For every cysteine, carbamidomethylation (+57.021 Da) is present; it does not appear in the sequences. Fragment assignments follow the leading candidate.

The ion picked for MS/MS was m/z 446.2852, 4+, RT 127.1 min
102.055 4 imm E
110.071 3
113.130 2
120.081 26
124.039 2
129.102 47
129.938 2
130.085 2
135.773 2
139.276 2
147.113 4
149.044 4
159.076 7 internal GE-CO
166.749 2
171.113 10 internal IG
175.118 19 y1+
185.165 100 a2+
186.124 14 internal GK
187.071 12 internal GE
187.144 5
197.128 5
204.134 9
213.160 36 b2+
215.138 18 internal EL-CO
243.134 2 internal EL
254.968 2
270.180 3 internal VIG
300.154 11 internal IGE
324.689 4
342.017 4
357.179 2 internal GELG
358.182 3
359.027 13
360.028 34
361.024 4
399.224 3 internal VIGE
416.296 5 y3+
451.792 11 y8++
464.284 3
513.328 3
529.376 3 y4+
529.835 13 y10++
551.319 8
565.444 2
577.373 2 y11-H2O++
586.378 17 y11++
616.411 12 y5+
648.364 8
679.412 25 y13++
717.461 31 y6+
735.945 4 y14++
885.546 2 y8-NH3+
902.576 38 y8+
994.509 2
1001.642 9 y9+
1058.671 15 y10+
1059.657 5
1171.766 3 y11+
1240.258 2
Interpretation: VLVIGELGVGKTSIIKR (confident)
Mods: none
Molecular formula: C81H148N22O22
Calculated mass: 1781.1139 Da
Precursor mass error: -1.2 ppm
Share of listed intensity explained: 67%
Cleavages seen: 12 of 16
Protein: Ras-related protein Rab-32 (RAB32, Q13637)
Organism: Homo sapiens
Precursor neutral mass: 1781.112 Da
Stretches of unproven order: V1-L2, G5-E6, G10-K11, I15-K16

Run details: Origin (species): Homo sapiens. Protease: trypsin. These are HCD spectra.